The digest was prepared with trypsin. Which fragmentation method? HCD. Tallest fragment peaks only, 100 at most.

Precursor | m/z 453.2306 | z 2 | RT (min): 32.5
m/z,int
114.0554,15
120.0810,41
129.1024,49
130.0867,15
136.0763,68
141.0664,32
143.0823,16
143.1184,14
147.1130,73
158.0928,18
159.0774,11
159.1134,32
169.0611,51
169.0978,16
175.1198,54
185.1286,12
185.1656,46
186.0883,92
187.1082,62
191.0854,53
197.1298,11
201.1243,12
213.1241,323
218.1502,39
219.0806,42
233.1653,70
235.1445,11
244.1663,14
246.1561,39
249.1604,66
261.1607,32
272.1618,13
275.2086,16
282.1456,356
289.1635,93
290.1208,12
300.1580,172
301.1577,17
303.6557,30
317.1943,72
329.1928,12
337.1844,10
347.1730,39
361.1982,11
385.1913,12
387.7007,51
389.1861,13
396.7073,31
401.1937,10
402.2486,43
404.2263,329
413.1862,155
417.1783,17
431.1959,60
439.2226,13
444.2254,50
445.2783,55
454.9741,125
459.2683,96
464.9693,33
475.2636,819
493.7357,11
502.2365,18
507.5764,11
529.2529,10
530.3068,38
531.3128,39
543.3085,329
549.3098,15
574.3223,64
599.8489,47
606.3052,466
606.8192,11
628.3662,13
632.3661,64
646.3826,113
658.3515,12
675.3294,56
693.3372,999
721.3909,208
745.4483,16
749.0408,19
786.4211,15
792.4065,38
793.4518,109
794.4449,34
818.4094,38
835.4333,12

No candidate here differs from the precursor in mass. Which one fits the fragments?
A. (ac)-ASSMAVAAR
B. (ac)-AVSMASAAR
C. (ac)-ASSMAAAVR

B, sequence (ac)-AVSMASAAR.

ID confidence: confident
Marked peaks: y(1) (175.1198) | y(2) (246.1561) | y(3) (317.1943) | y(4) (404.2263) | y(5) (475.2636) | y(6) (606.3052) | y(6)^2+ (303.6557) | y(7) (693.3372) | y(7)^2+ (347.1730) | y(8) (792.4065) | y(8)^2+ (396.7073) | b(1) (114.0554) | b(2) (213.1241) | b(3) (300.1580) | b(4) (431.1959) | b(5) (502.2365) | y(1)-NH3 (158.0928) | y(7)-H2O (675.3294) | y(8)-H2O^2+ (387.7007) | b(3)-H2O (282.1456) | b(4)-H2O (413.1862) | a(2) (185.1286) | a(3) (272.1618) | parent-H2O^2+ (444.2254) | AS-H2O internal (141.0664) | AA internal (143.0823) | AS internal (159.0774) | VS-CO internal (159.1134) | VS-H2O internal (169.0978) | VS internal (187.1082) | SM-CO internal (191.0854) | SM internal (219.0806) | VSMA internal (389.1861)